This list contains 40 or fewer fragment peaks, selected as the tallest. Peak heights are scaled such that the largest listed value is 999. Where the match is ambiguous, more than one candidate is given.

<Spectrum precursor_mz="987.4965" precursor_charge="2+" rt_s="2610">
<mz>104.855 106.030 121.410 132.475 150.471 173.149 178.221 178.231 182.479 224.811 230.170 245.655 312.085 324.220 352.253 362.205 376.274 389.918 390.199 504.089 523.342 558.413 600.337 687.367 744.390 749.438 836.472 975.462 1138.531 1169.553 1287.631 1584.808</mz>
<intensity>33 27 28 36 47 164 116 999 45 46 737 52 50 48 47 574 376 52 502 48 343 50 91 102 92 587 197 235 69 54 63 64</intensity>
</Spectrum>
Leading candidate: [TMT6plex]-C[Carbamidomethyl]PLSGAC[Carbamidomethyl]YSPEFK[TMT6plex] (confidence 99%)
Molecular formula: C82[13C]8H138N18[15N]2O25S2
Calculated monoisotopic mass: 1972.9793 Da
Bond coverage: 9 of 12
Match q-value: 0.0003
Species: Rattus norvegicus
Stretches of unproven order: P2-L3, A6-C7, P10-E11
Ion assignments:
ion	m/z
y1	376.27
y2	523.34
y4	749.44
y5	836.47
y9	1287.63
y12	1584.81
b1	390.20
b3	600.34
b4	687.37
b5	744.39
b7	975.46
b8	1138.53
a1	362.21
intact tag	230.17

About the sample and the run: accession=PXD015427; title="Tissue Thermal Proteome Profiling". The analysed material came from Rattus norvegicus. Protease for the digest: trypsin. Instrument used: Q Exactive. Fragmentation used: HCD.